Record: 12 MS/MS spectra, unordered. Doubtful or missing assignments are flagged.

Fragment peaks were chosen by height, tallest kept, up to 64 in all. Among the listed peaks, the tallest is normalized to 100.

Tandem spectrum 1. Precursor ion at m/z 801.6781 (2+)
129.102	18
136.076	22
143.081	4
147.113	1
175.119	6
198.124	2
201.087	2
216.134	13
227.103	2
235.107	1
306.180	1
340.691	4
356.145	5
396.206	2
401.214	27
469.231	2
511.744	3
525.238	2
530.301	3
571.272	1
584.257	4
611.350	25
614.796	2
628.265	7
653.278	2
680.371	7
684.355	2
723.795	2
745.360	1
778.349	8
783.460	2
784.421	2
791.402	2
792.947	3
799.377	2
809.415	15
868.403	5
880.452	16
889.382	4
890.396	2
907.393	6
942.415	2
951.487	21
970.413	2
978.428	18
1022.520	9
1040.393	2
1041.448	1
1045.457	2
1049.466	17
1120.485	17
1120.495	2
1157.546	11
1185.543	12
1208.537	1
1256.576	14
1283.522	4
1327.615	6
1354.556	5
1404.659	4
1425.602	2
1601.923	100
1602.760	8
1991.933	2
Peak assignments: no assignments
Sequence: no reliable match
Neutral mass: 1601.342 Da

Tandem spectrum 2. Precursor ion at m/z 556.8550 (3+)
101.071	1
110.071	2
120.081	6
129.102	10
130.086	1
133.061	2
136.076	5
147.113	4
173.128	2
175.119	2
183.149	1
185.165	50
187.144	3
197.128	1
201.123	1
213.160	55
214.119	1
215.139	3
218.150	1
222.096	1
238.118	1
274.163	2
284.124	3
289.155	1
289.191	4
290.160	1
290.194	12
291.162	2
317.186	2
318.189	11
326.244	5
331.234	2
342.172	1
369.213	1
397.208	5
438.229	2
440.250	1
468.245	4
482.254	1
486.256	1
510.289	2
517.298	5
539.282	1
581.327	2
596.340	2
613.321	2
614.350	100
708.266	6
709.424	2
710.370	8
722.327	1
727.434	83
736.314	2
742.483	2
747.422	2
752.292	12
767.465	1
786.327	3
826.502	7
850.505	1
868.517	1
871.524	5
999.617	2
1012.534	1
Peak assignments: no assignments
Sequence: unknown
Neutral mass: 1667.543 Da

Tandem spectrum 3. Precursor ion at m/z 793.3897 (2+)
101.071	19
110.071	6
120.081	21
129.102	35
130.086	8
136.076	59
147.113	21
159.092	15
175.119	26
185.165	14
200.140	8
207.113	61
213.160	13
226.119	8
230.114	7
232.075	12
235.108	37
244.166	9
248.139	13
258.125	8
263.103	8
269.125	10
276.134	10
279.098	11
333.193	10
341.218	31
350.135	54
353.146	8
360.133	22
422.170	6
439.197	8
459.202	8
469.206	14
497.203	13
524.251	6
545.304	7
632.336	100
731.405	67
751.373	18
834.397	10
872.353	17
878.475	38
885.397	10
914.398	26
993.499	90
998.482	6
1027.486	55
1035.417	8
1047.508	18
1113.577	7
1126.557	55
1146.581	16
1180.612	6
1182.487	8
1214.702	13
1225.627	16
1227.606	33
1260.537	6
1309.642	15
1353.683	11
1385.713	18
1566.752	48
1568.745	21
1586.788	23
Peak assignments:
mz,ion
101.071,a1
120.081,immonium F
129.102,y1-H2O
130.086,y1-NH3
136.076,immonium Y
147.113,y1
159.092,immonium W
248.139,a2
258.125,b2-H2O
276.134,b2
333.193,y2
422.170,b3-NH3
439.197,b3
524.251,internal FYVN
751.373,b6
834.397,y6
1047.508,y8
1146.581,y9
1309.642,y10
Sequence: QFYVNVDKEEWK isolated at M+1
Certainty: 85%
Runners-up: none
Formula: C74H105N17O22; Theoretical neutral mass: 1583.7620 Da; Matched intensity: 23%; Neutral mass: 1584.765 Da (M+1 peak); Order not fixed by the main ion series: Q1-F2, N5-V6, D7-E10

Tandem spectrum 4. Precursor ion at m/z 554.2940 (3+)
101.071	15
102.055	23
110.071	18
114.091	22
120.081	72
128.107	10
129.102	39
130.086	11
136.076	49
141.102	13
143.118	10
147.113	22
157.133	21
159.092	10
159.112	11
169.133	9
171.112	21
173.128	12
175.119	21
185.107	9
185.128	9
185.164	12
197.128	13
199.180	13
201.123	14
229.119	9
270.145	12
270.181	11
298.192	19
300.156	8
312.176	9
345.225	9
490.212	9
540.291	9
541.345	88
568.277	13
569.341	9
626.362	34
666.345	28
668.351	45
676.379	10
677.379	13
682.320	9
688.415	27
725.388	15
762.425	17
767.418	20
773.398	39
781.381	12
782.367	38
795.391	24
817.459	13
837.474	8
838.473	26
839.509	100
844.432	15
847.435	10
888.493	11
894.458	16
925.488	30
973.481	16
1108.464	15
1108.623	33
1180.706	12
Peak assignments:
mz,ion
102.055,immonium E
120.081,immonium F
175.119,y1
270.181,internal VLG
300.156,internal AEV
345.225,y3
541.345,y5
569.341,b5
626.362,b6
688.415,y6
773.398,b7
817.459,y7
844.432,b8
888.493,y8
973.481,b9
Sequence: RAEVLGM(ox)AEFPVLGR
Certainty: 85%
Runners-up: none
Formula: C73H121N21O21S; Theoretical neutral mass: 1659.8767 Da; Matched intensity: 30%; Neutral mass: 1659.860 Da; Order not fixed by the main ion series: R1-L5, P11-V12, L13-G14

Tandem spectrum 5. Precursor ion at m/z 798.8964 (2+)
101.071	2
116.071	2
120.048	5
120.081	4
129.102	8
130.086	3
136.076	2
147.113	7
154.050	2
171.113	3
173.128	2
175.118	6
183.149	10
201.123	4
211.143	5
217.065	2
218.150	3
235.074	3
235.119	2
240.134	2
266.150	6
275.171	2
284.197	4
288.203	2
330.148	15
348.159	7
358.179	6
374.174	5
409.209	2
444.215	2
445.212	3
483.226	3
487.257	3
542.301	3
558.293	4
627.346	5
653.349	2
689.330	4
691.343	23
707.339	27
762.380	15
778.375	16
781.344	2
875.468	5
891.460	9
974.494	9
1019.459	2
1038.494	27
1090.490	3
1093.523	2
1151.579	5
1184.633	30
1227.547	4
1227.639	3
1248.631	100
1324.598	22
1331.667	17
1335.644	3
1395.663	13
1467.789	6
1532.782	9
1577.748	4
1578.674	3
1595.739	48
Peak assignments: no assignments
Sequence: unassigned
Neutral mass: 1595.778 Da

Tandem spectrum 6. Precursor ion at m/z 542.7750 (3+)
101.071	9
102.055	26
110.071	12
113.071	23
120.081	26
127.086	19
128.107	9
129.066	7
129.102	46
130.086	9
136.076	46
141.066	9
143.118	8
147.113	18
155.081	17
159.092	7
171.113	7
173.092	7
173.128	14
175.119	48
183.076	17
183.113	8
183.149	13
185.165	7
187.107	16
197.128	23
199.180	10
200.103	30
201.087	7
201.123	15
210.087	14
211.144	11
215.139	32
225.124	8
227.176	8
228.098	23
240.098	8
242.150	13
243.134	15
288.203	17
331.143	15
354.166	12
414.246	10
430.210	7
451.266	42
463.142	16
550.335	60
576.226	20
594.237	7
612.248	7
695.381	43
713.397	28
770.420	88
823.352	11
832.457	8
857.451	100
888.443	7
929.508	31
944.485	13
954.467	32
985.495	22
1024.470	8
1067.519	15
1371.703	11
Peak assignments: no assignments
Sequence: no confident match
Neutral mass: 1625.303 Da

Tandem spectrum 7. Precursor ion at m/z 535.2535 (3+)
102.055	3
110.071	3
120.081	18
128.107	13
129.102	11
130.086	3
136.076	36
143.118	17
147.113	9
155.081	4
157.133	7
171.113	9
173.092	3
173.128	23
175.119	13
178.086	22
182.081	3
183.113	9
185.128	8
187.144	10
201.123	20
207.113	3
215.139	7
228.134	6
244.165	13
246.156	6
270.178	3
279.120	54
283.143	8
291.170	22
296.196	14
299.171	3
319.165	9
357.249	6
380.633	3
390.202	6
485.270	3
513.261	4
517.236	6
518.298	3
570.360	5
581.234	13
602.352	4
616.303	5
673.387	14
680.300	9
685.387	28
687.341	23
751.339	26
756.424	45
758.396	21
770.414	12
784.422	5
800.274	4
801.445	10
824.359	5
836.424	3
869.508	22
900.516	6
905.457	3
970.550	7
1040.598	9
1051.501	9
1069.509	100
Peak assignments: no assignments
Sequence: unidentified
Neutral mass: 1602.739 Da

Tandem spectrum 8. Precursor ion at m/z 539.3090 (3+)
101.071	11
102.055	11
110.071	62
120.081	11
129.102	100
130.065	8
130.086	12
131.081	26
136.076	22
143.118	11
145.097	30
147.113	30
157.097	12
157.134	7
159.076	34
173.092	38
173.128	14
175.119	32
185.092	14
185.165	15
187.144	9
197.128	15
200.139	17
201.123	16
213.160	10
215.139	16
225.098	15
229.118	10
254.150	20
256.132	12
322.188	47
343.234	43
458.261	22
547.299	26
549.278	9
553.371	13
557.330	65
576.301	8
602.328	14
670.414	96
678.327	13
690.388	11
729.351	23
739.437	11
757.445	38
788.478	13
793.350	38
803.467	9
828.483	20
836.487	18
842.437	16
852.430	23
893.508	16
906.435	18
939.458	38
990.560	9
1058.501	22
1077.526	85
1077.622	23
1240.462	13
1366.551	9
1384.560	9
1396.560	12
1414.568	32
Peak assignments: no assignments
Sequence: not identified
Neutral mass: 1614.905 Da

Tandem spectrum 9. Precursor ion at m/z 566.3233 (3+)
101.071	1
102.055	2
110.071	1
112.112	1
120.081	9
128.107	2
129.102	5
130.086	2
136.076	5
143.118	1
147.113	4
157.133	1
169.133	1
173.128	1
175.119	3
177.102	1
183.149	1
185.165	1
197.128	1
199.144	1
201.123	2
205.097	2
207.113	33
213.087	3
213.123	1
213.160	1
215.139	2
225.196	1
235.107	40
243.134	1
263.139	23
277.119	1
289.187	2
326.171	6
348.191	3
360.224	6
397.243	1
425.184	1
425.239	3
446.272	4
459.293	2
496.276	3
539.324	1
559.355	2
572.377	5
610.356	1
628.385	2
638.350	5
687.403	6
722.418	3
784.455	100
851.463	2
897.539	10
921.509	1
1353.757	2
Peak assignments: no assignments
Sequence: unidentified
Neutral mass: 1695.948 Da

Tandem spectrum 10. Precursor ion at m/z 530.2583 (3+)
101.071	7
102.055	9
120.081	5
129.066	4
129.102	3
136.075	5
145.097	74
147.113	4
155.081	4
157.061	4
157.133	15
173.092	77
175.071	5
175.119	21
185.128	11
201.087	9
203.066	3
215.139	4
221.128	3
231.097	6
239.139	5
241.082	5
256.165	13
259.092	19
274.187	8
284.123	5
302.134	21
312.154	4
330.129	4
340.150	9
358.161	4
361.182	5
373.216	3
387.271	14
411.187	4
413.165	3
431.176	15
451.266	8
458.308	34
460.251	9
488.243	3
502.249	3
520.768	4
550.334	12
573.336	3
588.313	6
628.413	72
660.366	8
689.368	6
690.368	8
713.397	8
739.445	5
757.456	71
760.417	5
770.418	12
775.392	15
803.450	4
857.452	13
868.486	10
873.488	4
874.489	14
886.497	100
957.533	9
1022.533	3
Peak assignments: no assignments
Sequence: no peptide assigned
Neutral mass: 1587.753 Da

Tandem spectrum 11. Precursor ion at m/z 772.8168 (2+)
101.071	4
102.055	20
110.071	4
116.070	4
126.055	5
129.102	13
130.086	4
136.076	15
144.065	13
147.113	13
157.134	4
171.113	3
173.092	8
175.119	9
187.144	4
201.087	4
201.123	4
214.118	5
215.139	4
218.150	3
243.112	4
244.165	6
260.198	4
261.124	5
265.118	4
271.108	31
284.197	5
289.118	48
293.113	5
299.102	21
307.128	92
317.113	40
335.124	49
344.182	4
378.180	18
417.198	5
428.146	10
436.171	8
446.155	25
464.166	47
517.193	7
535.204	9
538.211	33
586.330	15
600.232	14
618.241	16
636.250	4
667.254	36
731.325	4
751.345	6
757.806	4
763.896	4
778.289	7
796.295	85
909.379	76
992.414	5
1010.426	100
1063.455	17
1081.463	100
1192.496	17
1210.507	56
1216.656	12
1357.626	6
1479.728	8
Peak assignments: no assignments
Sequence: unknown
Neutral mass: 1543.619 Da

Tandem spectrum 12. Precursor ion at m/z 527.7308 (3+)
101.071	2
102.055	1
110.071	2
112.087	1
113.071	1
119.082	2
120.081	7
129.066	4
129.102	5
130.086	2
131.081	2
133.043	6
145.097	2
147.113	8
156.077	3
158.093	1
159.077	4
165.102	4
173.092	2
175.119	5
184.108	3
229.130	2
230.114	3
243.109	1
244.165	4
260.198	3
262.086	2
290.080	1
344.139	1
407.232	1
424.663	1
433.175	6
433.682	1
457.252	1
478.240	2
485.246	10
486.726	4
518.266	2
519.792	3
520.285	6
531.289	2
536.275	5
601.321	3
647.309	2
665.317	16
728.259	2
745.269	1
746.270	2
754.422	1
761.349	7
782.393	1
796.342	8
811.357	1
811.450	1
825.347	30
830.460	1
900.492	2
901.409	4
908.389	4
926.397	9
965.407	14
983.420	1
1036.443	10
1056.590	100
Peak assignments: no assignments
Sequence: no confident match
Neutral mass: 1580.171 Da

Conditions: Species of origin: Nicotiana benthamiana. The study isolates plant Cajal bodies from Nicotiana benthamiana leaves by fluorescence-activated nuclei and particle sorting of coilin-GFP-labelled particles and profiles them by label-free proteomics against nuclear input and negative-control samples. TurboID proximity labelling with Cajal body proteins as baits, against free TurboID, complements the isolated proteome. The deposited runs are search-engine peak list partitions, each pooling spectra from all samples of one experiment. Protein digestion was performed with trypsin. Fragments with a clear isotope pattern were recalculated as singly charged ions.